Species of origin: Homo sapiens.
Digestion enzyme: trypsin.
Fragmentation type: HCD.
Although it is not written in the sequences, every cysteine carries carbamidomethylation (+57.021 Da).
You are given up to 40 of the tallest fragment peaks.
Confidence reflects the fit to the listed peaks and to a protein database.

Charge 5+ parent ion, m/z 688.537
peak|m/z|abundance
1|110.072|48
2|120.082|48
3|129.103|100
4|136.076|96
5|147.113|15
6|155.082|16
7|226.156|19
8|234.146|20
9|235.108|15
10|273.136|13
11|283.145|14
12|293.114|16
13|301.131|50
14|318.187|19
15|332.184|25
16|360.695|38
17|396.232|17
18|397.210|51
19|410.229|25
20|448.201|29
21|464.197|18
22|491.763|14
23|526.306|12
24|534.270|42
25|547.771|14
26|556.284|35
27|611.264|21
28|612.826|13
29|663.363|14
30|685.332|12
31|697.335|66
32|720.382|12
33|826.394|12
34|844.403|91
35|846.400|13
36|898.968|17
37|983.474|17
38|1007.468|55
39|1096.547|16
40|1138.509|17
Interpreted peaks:
ion	m/z
y1	147.113
y2	234.146
y3	397.210
y4	534.270
y5	697.335
y6	844.403
y7	1007.468
y8	1138.509
b2	226.156
b6	526.306
b7	663.363
b7^2+	332.184
b8	720.382
b8^2+	360.695
b9^2+	410.229
b10^2+	491.763
b11^2+	556.284
b12^2+	612.826
b17^2+	898.968
y1-H2O	129.103
y6-H2O	826.394
b11-NH3^2+	547.771
int. PG	155.082
int. YH-CO	273.136
int. YE	293.114
int. YH	301.131
int. FYH	448.201
int. YHY	464.197
int. YFYH	611.264
immonium H	110.072
immonium F	120.082
immonium Y	136.076
Proposed sequence: KPGVSGHGVYELKDESLKDFNMYFYHYSK, probability 98%
Intensity explained: 90%
Cleavages seen: 17 of 28
From protein: E3 ubiquitin-protein ligase UBR1 (UBR1, Q8IWV7)
Location: 812-840
Species: Homo sapiens
Residues whose order the peaks leave open: K1-P2, G3-G6, K13-L17, K18-N21